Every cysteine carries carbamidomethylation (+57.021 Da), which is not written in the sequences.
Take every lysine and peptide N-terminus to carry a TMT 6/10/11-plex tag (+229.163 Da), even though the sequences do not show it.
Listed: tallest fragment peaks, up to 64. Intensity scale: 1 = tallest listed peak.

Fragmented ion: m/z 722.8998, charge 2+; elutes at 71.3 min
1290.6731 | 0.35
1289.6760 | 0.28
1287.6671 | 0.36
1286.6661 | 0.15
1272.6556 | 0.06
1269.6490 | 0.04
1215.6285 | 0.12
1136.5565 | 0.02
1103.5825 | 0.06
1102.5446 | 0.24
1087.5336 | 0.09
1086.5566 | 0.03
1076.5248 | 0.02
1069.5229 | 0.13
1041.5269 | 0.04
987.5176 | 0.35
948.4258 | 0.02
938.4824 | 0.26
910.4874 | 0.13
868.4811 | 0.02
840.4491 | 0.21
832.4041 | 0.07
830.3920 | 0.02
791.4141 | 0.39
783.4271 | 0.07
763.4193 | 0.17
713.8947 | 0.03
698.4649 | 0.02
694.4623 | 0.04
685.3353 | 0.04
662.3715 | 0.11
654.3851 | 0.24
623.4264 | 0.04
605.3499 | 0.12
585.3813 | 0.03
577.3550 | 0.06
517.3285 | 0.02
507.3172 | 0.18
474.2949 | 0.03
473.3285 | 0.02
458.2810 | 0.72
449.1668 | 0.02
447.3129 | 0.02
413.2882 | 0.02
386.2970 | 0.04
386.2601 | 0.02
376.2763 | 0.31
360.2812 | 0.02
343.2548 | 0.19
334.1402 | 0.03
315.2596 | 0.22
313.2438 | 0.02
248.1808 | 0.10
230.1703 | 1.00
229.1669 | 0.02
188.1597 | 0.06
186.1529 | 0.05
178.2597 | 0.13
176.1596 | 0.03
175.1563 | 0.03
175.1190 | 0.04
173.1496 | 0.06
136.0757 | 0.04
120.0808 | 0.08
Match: LDFGEFMK, 99%
Chemical formula: C62[13C]8H107N11[15N]2O17S
Calculated monoisotopic mass: 1443.7838 Da
Precursor mass error: +0.9 ppm
Cleavages seen: 7 of 7
Neutral mass: 1443.785 Da
Residues the ladder does not order: none
Interpreted peaks:
y1 376.2763
y2 507.3172
y3 654.3851
y4 783.4271
y5 840.4491
y6 987.5176
y7 1102.5446
b1 343.2548
b2 458.2810
b3 605.3499
b4 662.3715
b5 791.4141
b6 938.4824
b7 1069.5229
a1 315.2596
a3 577.3550
a5 763.4193
a6 910.4874
a7 1041.5269
precursor-H2O²⁺ 713.8947
int(FGE) 334.1402
int(DFGE) 449.1668
immonium F 120.0808
whole tag 230.1703

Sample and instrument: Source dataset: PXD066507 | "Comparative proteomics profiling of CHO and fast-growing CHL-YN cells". Derived from Cricetulus griseus. Experimental condition: tmt channels: CHO-K1-IgG cells, CHL-YN-IgG cells, lung tissue (triplicates); fraction: 12. The digest was prepared with trypsin. Fragmentation was carried out by HCD, with Orbitrap Fusion Lumos as the instrument.